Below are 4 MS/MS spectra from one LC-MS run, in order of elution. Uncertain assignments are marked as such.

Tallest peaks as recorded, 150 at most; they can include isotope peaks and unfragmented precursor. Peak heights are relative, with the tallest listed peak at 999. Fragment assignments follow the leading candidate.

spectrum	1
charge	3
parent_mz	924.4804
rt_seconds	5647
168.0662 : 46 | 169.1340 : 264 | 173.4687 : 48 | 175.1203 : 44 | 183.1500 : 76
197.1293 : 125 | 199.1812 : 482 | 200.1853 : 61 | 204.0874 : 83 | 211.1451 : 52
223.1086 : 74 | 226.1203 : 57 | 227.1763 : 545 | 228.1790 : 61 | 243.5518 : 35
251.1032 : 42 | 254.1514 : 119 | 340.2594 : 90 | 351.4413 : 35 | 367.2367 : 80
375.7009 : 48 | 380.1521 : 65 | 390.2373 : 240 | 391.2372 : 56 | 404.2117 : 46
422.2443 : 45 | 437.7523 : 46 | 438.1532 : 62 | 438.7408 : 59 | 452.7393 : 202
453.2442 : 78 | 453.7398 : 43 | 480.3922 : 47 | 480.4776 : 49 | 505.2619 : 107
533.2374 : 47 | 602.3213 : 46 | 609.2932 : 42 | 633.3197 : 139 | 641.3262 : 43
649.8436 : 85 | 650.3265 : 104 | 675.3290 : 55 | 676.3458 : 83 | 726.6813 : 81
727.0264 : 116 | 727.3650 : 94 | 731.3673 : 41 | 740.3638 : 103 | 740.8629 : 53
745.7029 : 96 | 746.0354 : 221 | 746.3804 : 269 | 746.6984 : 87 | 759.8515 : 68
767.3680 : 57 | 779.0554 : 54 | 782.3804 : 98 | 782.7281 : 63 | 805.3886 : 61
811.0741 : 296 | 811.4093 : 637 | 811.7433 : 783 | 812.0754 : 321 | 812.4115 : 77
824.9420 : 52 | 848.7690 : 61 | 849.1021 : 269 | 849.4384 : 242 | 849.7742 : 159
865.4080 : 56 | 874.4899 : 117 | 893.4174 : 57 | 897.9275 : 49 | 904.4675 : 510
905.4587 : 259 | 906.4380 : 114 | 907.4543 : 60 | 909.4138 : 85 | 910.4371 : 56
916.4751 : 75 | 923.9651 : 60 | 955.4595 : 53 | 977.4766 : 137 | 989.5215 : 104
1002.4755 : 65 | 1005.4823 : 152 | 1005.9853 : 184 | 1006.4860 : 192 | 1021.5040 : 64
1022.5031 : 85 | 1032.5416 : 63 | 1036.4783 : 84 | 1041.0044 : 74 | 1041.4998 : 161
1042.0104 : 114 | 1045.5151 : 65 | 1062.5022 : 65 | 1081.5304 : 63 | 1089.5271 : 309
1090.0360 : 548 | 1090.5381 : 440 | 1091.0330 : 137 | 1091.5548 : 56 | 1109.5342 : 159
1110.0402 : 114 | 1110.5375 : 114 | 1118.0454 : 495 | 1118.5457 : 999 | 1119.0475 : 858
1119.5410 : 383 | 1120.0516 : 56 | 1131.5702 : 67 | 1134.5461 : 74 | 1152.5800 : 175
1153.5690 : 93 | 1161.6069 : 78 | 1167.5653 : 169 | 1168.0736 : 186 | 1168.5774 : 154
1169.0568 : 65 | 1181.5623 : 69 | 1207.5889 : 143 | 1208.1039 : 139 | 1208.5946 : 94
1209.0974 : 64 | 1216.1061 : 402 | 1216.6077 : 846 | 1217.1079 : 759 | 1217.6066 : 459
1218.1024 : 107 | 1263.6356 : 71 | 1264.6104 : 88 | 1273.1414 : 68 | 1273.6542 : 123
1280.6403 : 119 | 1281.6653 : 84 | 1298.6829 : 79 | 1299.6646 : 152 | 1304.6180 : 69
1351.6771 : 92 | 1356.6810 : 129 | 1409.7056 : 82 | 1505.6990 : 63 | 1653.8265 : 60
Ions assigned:
* 1118.5457 = y21++ iso1
* 1119.0475 = y21++ iso2
* 1216.6077 = y23++ iso1
* 811.7433 = y23+++ iso2
* 1217.1079 = y23++ iso2
* 811.4093 = y23+++ iso1
* 1090.0360 = y20++ iso1
* 227.1763 = b2
* 1118.0454 = y21++
* 199.1812 = a2
* 1217.6066 = y23++ iso3
* 1090.5381 = y20++ iso2
* 1216.1061 = y23++
* 1119.5410 = y21++ iso3
* 812.0754 = y23+++ iso3
* 1089.5271 = y20++
* 811.0741 = y23+++
* 849.1021 = y24+++ iso1
* 849.4384 = y24+++ iso2
* 390.2373 = y4
* 1006.4860 = y18++ iso2
* 1168.0736 = y22++ iso1
* 1005.9853 = y18++ iso1
* 1152.5800 = y10
* 1167.5653 = y22++
* 1041.4998 = y19++ iso1
* 1109.5342 = y21-NH3++
* 849.7742 = y24+++ iso3
* 1168.5774 = y22++ iso2
* 1005.4823 = y18++
* 1207.5889 = y23-NH3++
* 633.3197 = y6
* 1091.0330 = y20++ iso3
* 254.1514 = internal PVG
* 1280.6403 = y11
* 874.4899 = y8
* 1110.0402 = y21-NH3++ iso1
* 1110.5375 = y21-NH3++ iso2
* 1042.0104 = y19++ iso2
* 505.2619 = y5
* 989.5215 = y9
* 340.2594 = b3
* 1409.7056 = y12
* 367.2367 = internal LPVG
* 1041.0044 = y19++
* 1263.6356 = y11-NH3
* 200.1853 = a2 iso1
* 848.7690 = y24+++
* 228.1790 = b2 iso1
* 1653.8265 = y14
* 226.1203 = internal GPA
* 391.2372 = y4 iso1
* 437.7523 = y8++
Candidates, best first:
1. LILPVGPAGGNQMLEQYDKLQDGSVK with an M+1 precursor	55%
2. LILPVGPAGGN[Deamidated]QMLEQYDKLQDGSVK	20%
3. LILPVGPAGGNQ[Deamidated]MLEQYDKLQDGSVK	5%
4. other	20%

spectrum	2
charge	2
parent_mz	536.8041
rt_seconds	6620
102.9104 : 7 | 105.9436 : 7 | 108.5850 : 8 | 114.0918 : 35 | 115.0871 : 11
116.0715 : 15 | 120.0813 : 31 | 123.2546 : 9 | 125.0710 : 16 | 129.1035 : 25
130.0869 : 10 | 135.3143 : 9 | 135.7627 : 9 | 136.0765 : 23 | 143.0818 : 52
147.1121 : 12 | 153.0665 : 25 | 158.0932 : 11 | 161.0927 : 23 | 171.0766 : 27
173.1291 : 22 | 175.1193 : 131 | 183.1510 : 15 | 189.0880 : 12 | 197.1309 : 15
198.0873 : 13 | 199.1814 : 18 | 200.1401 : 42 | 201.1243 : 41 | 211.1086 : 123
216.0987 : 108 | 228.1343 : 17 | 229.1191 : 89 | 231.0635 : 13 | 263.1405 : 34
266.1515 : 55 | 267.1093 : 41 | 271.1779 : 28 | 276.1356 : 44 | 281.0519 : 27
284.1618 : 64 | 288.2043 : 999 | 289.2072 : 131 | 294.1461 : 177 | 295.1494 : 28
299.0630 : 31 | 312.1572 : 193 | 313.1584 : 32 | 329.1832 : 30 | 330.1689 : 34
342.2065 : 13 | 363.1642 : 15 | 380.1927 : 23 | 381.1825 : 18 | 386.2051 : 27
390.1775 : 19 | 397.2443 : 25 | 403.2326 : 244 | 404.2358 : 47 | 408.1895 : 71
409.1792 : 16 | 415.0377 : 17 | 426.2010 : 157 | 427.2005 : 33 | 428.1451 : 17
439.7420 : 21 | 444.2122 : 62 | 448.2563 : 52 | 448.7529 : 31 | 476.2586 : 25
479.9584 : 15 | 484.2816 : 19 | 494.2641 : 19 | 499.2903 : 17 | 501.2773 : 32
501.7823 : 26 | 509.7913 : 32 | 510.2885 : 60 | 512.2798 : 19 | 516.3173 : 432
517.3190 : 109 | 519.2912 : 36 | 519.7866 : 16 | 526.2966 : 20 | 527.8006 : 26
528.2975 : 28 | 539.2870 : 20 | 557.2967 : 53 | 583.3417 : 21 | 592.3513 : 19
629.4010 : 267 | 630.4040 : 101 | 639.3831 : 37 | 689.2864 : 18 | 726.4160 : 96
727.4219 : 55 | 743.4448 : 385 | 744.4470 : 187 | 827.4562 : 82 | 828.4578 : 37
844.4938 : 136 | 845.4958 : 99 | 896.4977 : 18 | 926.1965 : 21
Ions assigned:
* 288.2043 = y2
* 516.3173 = y4
* 743.4448 = y6
* 629.4010 = y5
* 403.2326 = y3
* 312.1572 = b3-H2O
* 744.4470 = y6 iso1
* 426.2010 = b4-H2O
* 844.4938 = y7
* 175.1193 = y1
* 289.2072 = y2 iso1
* 211.1086 = b2-H2O
* 517.3190 = y4 iso1
* 216.0987 = internal TN
* 630.4040 = y5 iso1
* 845.4958 = y7 iso1
* 726.4160 = y6-NH3
* 229.1191 = b2
* 444.2122 = b4
* 727.4219 = y6-NH3 iso1
* 557.2967 = b5
* 404.2358 = y3 iso1
* 200.1401 = internal NI-CO
* 201.1243 = a2
* 114.0918 = a1
* 330.1689 = b3
* 427.2005 = b4-H2O iso1
* 313.1584 = b3-H2O iso1
* 329.1832 = internal TNI
* 271.1779 = y2-NH3
* 528.2975 = prec-NH3++
* 386.2051 = y3-NH3
* 171.0766 = internal ST-H2O
* 527.8006 = prec-H2O++
* 161.0927 = internal ST-CO
* 539.2870 = b5-H2O
* 499.2903 = y4-NH3
* 228.1343 = internal NI
* 198.0873 = internal TN-H2O
* 342.2065 = internal ILD
* 189.0880 = internal ST
* 158.0932 = y1-NH3
Candidates, best first:
1. [Formyl]-ISTNILDLR	85%
2. other	15%
Elemental formula: C46H81N13O16; Intensity explained: 73%

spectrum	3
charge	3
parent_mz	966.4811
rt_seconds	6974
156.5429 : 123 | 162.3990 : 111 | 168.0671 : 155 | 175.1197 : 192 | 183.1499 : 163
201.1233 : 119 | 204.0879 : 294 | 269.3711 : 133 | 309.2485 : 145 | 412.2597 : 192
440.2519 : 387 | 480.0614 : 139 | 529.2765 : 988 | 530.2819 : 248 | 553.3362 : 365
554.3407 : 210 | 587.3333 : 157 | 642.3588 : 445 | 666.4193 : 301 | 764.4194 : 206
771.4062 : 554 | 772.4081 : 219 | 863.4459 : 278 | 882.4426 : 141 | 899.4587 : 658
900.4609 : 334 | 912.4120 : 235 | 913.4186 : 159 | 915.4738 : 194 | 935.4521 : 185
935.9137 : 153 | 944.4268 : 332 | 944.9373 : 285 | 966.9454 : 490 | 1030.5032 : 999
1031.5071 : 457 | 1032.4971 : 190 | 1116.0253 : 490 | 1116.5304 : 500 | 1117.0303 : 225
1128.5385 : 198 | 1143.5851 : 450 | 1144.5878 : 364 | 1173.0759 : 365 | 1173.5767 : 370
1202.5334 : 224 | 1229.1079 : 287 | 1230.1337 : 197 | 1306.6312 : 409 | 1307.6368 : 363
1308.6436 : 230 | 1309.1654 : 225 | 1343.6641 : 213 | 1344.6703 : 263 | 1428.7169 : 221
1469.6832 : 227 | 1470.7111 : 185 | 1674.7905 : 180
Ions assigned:
* 1030.5032 = y8
* 529.2765 = y4
* 899.4587 = y7
* 771.4062 = y6
* 1116.5304 = y18++ iso1
* 1116.0253 = y18++
* 1031.5071 = y8 iso1
* 1143.5851 = y9
* 642.3588 = y5
* 440.2519 = b5
* 553.3362 = b6
* 1144.5878 = y9 iso1
* 900.4609 = y7 iso1
* 666.4193 = b7
* 1229.1079 = y20++
* 530.2819 = y4 iso1
* 1117.0303 = y18++ iso2
* 772.4081 = y6 iso1
* 1343.6641 = y23++
* 554.3407 = b6 iso1
* 175.1197 = y1
* 412.2597 = a5
* 183.1499 = a2
* 882.4426 = y7-NH3
Candidates, best first:
1. LPASALLGEENKGFYYLMQELPQER with an M+1 precursor	80%
2. other	20%

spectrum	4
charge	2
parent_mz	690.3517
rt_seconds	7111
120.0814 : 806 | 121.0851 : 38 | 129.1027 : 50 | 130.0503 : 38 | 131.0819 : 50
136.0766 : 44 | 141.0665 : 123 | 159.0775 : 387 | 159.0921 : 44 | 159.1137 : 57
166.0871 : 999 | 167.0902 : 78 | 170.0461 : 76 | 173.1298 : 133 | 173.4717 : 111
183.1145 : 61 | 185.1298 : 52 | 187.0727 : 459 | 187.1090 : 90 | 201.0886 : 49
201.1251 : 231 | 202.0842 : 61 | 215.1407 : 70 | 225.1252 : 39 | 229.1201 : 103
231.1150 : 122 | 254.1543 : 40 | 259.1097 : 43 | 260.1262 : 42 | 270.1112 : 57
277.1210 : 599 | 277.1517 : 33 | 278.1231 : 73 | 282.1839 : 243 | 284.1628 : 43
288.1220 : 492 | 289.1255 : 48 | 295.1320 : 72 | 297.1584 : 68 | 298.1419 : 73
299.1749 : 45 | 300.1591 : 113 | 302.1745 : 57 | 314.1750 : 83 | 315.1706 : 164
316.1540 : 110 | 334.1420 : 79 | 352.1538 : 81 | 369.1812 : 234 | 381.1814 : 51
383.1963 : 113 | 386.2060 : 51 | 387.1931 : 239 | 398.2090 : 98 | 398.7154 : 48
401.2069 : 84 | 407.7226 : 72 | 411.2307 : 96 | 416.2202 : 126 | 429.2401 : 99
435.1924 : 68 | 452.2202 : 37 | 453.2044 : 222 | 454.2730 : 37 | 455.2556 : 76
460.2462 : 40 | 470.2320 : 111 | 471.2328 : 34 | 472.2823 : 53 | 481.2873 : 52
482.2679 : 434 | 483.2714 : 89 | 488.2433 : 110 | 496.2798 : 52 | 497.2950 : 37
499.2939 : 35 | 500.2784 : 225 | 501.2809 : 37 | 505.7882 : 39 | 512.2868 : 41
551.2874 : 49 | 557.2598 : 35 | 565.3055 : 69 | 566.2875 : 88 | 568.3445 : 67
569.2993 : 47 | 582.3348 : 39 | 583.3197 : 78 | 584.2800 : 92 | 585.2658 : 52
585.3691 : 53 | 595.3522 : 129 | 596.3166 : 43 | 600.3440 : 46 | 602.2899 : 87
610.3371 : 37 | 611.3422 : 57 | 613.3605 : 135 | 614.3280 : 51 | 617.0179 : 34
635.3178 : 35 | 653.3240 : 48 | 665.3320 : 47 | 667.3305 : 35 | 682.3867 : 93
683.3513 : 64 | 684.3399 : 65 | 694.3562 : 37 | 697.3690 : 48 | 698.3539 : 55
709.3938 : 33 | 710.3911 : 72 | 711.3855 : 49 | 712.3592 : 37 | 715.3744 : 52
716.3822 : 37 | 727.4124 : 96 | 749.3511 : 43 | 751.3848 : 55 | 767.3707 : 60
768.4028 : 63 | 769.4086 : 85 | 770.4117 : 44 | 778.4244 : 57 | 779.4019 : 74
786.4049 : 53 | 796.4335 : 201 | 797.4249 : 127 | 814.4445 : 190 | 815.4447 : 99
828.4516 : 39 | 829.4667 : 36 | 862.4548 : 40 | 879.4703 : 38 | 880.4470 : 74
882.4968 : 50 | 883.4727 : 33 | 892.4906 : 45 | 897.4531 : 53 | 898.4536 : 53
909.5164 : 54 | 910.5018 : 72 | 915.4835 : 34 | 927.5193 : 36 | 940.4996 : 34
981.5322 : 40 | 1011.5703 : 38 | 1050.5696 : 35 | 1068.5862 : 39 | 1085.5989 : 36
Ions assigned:
* 166.0871 = y1
* 120.0814 = Imm-F
* 277.1210 = y2-H2O
* 288.1220 = internal TGE
* 187.0727 = internal GE
* 482.2679 = b5-H2O
* 159.0775 = internal TG
* 282.1839 = b3-H2O
* 387.1931 = internal SVEA
* 201.1251 = b2
* 500.2784 = b5
* 453.2044 = y4
* 796.4335 = b8-H2O
* 814.4445 = b8
* 315.1706 = internal LNS
* 613.3605 = b6
* 173.1298 = a2
* 595.3522 = b6-H2O
* 797.4249 = b8-NH3
* 416.2202 = internal NSLT
* 141.0665 = internal TG-H2O
* 300.1591 = internal VEA
* 316.1540 = internal SVE
* 229.1201 = internal VE
* 815.4447 = b8 iso1
* 429.2401 = b4
* 411.2307 = b4-H2O
* 727.4124 = b7
* 187.1090 = internal SV
* 483.2714 = b5-H2O iso1
* 566.2875 = y5
* 401.2069 = internal LTGE
* 314.1750 = internal EAL
* 352.1538 = y3
* 334.1420 = y3-H2O
* 167.0902 = y1 iso1
* 880.4470 = y8
* 298.1419 = internal SVE-H2O
* 278.1231 = y2-H2O iso1
* 710.3911 = b7-NH3
* 295.1320 = y2
* 910.5018 = b9-NH3
* 215.1407 = internal LT
* 435.1924 = y4-H2O
* 297.1584 = internal LNS-H2O
* 183.1145 = b2-H2O
* 202.0842 = internal NS
* 767.3707 = y7
* 159.1137 = internal SV-CO
* 302.1745 = internal SLT
* 270.1112 = internal TGE-H2O
* 909.5164 = b9-H2O
* 472.2823 = a5
* 585.3691 = a6
* 185.1298 = internal AL
* 386.2060 = internal ALNS
* 131.0819 = internal TG-CO
* 201.0886 = internal EA
* 289.1255 = internal TGE iso1
* 653.3240 = y6
* 299.1749 = internal ALN
* 749.3511 = y7-H2O
* 284.1628 = internal SLT-H2O
* 862.4548 = y8-H2O
* 1068.5862 = b11-NH3
* 121.0851 = Imm-F iso1
* 501.2809 = b5 iso1
* 1085.5989 = b11
* 927.5193 = b9
* 635.3178 = y6-H2O
* 709.3938 = b7-H2O
Candidates, best first:
1. LSVEALNSLTGEF	90%
Elemental formula: C61H98N14O22; Intensity explained: 69%

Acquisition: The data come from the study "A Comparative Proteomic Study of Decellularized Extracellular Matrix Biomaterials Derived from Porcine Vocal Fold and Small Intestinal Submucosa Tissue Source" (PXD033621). The material is from Sus scrofa. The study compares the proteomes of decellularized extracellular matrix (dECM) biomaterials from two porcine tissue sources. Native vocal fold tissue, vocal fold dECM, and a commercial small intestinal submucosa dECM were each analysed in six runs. Recorded for this sample: material: vocal fold; treatment: decellularized. Digestion protease: trypsin. MS used: Orbitrap Fusion.